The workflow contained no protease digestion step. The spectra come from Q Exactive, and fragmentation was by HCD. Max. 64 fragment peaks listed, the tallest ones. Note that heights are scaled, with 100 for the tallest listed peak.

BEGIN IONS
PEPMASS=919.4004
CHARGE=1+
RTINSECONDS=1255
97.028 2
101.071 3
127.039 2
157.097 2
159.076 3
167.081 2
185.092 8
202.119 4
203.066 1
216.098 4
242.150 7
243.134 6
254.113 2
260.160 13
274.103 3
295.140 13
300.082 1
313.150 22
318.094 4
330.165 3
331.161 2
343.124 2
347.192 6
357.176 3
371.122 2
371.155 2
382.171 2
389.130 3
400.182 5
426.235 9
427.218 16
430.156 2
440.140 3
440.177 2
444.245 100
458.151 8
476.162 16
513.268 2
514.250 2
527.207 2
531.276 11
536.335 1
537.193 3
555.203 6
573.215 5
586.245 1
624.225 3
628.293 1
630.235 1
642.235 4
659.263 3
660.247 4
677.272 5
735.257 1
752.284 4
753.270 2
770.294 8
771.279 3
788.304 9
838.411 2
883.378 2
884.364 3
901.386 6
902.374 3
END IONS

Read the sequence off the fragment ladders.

Precursor m/z 919.4004 at 1+ works out to 918.393 Da neutral mass.

Reading the y ions from the C-terminus, with water plus a proton (19.018) as the start:
y2 260.160: +241.142 = perhaps L/I + Q (order unknown)
y3 347.192: +87.032 = S
y4 444.245: +97.053 = P
y5 531.276: +87.031 = S
Last y -> MH+ (whole peptide): 388.12 = a gap (residues unknown)

For the b series, read from the N-terminus and start from a proton (1.007):
b2 159.076: +158.069 = perhaps A + S, or G + T (order unknown)
b3 274.103: +115.027 = D
b4 389.130: +115.027 = D
b5 476.162: +87.032 = S
b6 573.215: +97.053 = P
b7 660.247: +87.032 = S
b8 788.304: +128.057 = Q
Last b ion to whole peptide (MH+, less water): 113.09 = L/I

What the steps support is (158.069 Da)DDSPSQL; they leave the rest open. Each L may be isoleucine.

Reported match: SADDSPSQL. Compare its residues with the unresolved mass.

- SA: calculated 158.069, observed 158.069
The whole peptide comes to 918.393 Da, against 918.393 measured.

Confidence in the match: 0.99
Labelled peaks: 444.25 [y4] | 313.15 [int PSQ] | 427.22 [y4-NH3] | 476.16 [b5] | 295.14 [int PSQ-H2O] | 260.16 [y2] | 531.28 [y5] | 788.30 [b8] | 426.24 [y4-H2O] | 185.09 [int SP] | 770.29 [b8-H2O] | 458.15 [b5-H2O] | 242.15 [y2-H2O] | 347.19 [y3] | 555.20 [b6-H2O] | 901.39 [parent-H2O] | 573.22 [b6] | 400.18 [int SPSQ] | 318.09 [int DDS] | 660.25 [b7] | 216.10 [int SQ] | 642.24 [b7-H2O] | 101.07 [imm. Q] | 902.37 [parent-NH3] | 389.13 [b4] | 771.28 [b8-NH3] | 274.10 [b3] | 159.08 [b2] | 513.27 [y5-H2O] | 371.12 [b4-H2O] | 157.10 [int SP-CO] | 514.25 [y5-NH3] | 167.08 [int SP-H2O] | 203.07 [int DS] | 300.08 [int DDS-H2O] | 628.29 [y6-H2O]